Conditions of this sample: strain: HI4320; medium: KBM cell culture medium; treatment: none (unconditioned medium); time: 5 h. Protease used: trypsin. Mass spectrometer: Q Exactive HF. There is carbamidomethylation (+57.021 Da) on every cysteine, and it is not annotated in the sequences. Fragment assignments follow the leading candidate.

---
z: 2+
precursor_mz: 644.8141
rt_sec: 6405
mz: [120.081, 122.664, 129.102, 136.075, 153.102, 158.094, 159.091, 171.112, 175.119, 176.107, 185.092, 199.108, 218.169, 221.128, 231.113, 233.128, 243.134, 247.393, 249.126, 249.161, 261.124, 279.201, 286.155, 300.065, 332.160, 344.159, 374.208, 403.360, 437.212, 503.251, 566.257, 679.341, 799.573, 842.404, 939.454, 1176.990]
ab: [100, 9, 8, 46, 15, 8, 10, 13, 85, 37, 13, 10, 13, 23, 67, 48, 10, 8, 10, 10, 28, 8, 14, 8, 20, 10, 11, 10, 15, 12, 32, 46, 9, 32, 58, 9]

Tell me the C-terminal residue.
Residue: arginine (R).

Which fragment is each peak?
175.119 (y1) | 437.212 (y3) | 566.257 (y4) | 679.341 (y5) | 842.404 (y6) | 939.454 (y7) | 249.126 (b2) | 158.094 (y1-17) | 231.113 (b2-18) | 332.160 (b3-18) | 221.128 (a2) | 171.112 (TP-28 internal) | 199.108 (TP internal) | 233.128 (PY-28 internal) | 243.134 (LE internal) | 261.124 (PY internal) | 374.208 (PYL internal) | 503.251 (PYLE internal) | 120.081 (Imm-F) | 136.075 (Imm-Y)

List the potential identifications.
1) FTTPYLEFDR [99%]

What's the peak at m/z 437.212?
m/z 437.212 is labelled y3, which refers to the last 3 residues (FDR), charge 1+.

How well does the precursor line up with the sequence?
The calculated value is m/z 644.8141, and the resulting error is +0.1 ppm.